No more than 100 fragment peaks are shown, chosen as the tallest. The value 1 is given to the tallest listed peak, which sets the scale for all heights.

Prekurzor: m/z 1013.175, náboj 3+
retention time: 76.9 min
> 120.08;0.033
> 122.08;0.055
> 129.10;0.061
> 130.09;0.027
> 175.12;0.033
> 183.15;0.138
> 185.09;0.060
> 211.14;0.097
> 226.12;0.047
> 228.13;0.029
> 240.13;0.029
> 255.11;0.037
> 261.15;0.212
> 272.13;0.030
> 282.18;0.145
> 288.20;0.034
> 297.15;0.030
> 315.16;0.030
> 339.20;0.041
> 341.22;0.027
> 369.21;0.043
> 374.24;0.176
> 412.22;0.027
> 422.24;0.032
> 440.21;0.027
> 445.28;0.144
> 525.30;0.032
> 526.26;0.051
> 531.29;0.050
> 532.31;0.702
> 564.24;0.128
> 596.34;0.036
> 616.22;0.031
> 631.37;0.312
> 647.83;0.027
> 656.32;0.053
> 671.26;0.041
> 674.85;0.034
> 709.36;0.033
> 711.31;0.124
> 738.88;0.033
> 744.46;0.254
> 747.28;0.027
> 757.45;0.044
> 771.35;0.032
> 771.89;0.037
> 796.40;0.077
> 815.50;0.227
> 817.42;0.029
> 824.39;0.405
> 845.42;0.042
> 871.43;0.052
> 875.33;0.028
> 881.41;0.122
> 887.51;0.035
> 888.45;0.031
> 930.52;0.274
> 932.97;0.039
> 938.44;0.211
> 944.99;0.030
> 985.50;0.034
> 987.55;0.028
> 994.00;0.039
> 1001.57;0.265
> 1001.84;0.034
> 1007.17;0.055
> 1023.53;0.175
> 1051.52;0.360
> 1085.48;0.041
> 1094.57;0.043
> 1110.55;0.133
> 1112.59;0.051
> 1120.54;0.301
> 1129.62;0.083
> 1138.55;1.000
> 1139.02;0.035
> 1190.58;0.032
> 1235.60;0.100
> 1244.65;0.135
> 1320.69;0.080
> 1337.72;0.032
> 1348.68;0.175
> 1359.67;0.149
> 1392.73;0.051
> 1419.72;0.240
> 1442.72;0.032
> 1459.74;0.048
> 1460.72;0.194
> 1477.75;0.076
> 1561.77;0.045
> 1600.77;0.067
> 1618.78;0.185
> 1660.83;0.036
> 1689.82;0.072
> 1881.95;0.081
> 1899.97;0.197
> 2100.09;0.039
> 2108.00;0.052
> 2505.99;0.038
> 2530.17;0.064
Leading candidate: DRYEFIGGLSPLAGTTDDQADALVSALNK
Posterior probability: 0.99
Modified residues: none | Molecular formula: C132H209N35O47 | Monoisotopic mass: 3036.5040 Da | Explained intensity: 85% | Bonds covered: 25 of 28 | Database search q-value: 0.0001 | Source protein: Coproporphyrin III ferrochelatase (cpfC, P64124) | Location: 44-72 | Stretches of unproven order: D1-R2, Y3-E4, N28-K29
Marked peaks: imm(F) = 120.08; y1-H2O = 129.10; y1-NH3 = 130.09; int PL-CO = 183.15; int SP = 185.09; int PL = 211.14; int LN = 228.13; b2-NH3 = 255.11; y2 = 261.15; b2 = 272.13; int PLA = 282.18; int GGLS = 315.16; int PLAG = 339.20; int IGGL = 341.22; int SPLA = 369.21; y3 = 374.24; y4 = 445.28; b9^2+ = 526.26; y5 = 532.31; b4 = 564.24; y6 = 631.37; b12^2+ = 674.85; b5 = 711.31; b14^2+ = 738.88; y7 = 744.46; a6 = 796.40; y8 = 815.50; b6 = 824.39; y17^2+ = 845.42; b7 = 881.41; y9 = 930.52; b8 = 938.44; y20^2+ = 994.00; y10 = 1001.57; precursor-H2O^3+ = 1007.17; a9 = 1023.53; b9 = 1051.52; a10 = 1110.55; y11-NH3 = 1112.59; b10-H2O = 1120.54; y11 = 1129.62; b10 = 1138.55; b22-NH3^2+ = 1139.02; b11 = 1235.60; y12 = 1244.65; a12 = 1320.69; b12 = 1348.68; y13 = 1359.67; b13 = 1419.72; y14-H2O = 1442.72; y14 = 1460.72; y15 = 1561.77; y16-H2O = 1600.77; y16 = 1618.78; b16-H2O = 1660.83; y17 = 1689.82; y19-H2O = 1881.95; y19 = 1899.97; y21 = 2100.09; b20 = 2108.00

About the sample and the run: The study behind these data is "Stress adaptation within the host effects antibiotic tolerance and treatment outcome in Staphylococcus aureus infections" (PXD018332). Sample origin: Staphylococcus aureus. The sample: extract: insoluble protein fraction, trypsin digest. Protease for the digest: trypsin. Instrument: Q Exactive.